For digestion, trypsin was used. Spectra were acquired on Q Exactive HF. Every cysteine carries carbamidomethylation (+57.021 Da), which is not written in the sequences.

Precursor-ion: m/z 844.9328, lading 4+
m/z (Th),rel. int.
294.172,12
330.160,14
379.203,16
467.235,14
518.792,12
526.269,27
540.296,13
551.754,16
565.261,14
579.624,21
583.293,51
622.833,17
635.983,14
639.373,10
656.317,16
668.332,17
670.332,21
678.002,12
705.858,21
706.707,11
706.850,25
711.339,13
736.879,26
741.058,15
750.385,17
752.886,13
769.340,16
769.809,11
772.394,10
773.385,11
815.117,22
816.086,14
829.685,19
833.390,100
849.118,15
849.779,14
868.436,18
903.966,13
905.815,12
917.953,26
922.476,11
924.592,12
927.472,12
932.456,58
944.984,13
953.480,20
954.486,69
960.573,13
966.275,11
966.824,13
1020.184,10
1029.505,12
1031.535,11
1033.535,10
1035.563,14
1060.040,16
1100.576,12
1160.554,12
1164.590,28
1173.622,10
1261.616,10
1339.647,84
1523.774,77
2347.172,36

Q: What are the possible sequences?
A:
  TMTFHGHGFLPLALPDVAPITEVVYSGFGFR	0.99

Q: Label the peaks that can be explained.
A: 379.203 (y_3) | 526.269 (y_4) | 540.296 (internal PITEV) | 565.261 (b_10^2) | 583.293 (y_5) | 635.983 (b_18^3) | 668.332 (b_19^3) | 670.332 (y_6) | 705.858 (b_13^2) | 833.390 (y_7) | 868.436 (b_16^2) | 917.953 (b_17^2) | 927.472 (y_17^2) | 932.456 (y_8) | 953.480 (b_18^2) | 1031.535 (y_9) | 1160.554 (y_10) | 1164.590 (b_22-H2O^2) | 1173.622 (b_22^2) | 1261.616 (y_11) | 1339.647 (b_12) | 1523.774 (b_14)

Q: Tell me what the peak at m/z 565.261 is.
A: What appears at m/z 565.261 is b_10^2, namely the first 10 residues (TMTFHGHGFL), charge 2+.

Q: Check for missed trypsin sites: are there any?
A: No missed sites.

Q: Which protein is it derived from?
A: Laminin subunit alpha-5 (Lama5, Q61001), residues 3128 to 3158 (other genes whose proteins hold it: 2).